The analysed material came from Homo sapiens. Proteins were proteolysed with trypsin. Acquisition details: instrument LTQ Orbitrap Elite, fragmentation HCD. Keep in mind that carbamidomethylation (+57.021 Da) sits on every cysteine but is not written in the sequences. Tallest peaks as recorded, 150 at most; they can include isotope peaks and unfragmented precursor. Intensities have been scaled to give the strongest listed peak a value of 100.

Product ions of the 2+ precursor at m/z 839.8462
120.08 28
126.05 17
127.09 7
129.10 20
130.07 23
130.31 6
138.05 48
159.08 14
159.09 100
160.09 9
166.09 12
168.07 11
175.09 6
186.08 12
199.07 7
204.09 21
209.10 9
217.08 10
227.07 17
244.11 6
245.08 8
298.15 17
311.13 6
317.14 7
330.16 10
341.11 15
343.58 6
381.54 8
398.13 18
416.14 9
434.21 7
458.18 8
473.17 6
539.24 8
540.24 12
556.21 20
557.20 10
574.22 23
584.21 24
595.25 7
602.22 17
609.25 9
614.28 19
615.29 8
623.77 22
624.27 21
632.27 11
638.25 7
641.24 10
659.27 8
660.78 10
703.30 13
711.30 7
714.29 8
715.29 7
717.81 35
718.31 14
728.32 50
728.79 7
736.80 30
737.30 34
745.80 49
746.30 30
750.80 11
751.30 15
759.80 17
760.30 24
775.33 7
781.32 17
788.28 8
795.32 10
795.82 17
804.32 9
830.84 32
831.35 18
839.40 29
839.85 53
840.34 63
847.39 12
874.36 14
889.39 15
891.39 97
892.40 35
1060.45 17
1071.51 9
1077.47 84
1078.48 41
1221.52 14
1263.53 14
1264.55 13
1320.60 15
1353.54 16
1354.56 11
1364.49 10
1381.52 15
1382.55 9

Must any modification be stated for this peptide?
No reportable modification.

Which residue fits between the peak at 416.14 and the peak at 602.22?
Here the gap is 186.08, a match for tryptophan (W) with its residue mass of 186.08.

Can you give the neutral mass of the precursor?
1677.678 Da, i.e. (m/z − 1.00728) × 2.

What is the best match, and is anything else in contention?
EDGGGWWYNRCHAA, almost certain

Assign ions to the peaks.
298.15  y3
458.18  y4
614.28  y5
728.32  y6
891.39  y7
1077.47  y8
539.24  y8^2
1263.53  y9
632.27  y9^2
660.78  y10^2
717.81  y12^2
775.33  y13^2
245.08  b2
416.14  b5
602.22  b6
1221.52  b10
1381.52  b11
759.80  b12^2
795.32  b13^2
711.30  y6-17
874.36  y7-17
1060.45  y8-17
623.77  y9-17^2
227.07  b2-18
341.11  b4-18
398.13  b5-18
584.21  b6-18
1364.49  b11-17
750.80  b12-18^2
751.30  b12-17^2
217.08  a2
574.22  a6
1353.54  a11
830.84  precursor-18^2
839.85  precursor^2
209.10  int. HA
244.11  int. GW
434.21  int. YNR
159.09  immonium W
160.09  immonium W 13C
615.29  y5 13C
624.27  y9-17^2 13C
718.31  y12^2 13C
760.30  b12^2 13C
795.82  b13^2 13C
840.34  precursor^2 13C
892.40  y7 13C
1078.48  y8 13C
1264.55  y9 13C

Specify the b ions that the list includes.
b2, b5, b6, b10, b11, b12 and b13.

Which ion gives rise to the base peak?
For m/z 159.09, the assignment is immonium W: the immonium ion of tryptophan.